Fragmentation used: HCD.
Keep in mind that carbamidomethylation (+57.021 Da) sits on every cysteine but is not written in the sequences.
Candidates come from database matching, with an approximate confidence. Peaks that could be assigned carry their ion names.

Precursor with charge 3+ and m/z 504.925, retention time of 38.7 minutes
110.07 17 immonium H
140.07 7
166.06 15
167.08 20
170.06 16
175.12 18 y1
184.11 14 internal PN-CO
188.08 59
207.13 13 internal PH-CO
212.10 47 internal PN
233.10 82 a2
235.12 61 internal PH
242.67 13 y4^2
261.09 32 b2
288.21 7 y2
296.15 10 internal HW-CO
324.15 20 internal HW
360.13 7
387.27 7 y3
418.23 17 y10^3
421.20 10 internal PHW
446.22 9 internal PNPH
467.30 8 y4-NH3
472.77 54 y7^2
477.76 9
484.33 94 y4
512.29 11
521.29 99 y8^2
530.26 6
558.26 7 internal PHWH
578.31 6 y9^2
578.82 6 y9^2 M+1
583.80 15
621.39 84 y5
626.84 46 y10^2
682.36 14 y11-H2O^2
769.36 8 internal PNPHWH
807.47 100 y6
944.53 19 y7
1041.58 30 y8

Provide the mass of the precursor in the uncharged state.
That works out to 1511.753 Da: (m/z − 1.00728) × 3.

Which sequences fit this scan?
MEPNPHWHPVLR [very strong, 99%]